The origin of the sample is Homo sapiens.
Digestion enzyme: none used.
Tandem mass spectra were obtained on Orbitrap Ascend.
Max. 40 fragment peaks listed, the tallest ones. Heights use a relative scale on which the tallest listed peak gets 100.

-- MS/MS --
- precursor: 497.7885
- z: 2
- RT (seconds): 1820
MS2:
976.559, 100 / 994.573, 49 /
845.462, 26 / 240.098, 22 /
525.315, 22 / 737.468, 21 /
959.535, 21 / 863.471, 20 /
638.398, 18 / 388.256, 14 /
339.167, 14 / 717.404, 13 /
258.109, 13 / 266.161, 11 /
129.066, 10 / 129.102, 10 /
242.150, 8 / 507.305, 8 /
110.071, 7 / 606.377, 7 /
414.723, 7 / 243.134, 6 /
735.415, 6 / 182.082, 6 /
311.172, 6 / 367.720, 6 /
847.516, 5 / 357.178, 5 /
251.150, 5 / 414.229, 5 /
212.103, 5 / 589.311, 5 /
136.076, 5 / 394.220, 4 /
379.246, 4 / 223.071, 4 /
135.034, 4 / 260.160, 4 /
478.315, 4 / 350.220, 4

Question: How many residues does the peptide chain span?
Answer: It contains 8 residues.

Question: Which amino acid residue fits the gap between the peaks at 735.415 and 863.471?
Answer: The residue matching the gap of 128.056 is glutamine (Q), residue mass 128.059.

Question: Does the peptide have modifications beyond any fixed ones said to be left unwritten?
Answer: None.

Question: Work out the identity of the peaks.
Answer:
260.160 y(2)
388.256 y(3)
525.315 y(4)
638.398 y(5)
737.468 y(6)
258.109 b(2)
357.178 b(3)
735.415 b(6)
863.471 b(7)
242.150 y(2)-H2O
243.134 y(2)-NH3
507.305 y(4)-H2O
240.098 b(2)-H2O
339.167 b(3)-H2O
589.311 b(5)-H2O
717.404 b(6)-H2O
845.462 b(7)-H2O
994.573 precursor
251.150 internal-LH
266.161 internal-HK
350.220 internal-VLH
379.246 internal-LHK
394.220 internal-HKQ
478.315 internal-VLHK
110.071 immonium H

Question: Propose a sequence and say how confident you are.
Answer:
#1 EQVLHKQL	0.99

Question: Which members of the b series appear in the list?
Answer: b2, b3, b6 and b7.

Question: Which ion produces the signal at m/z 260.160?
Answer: Peak at m/z 260.160, assigned y(2): the last 2 residues (QL), charge 1+.

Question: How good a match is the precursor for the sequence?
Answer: Taking 497.7876 as the calculated m/z, the error equals +1.7 ppm.

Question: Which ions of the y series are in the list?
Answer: y2, y3, y4, y5 and y6.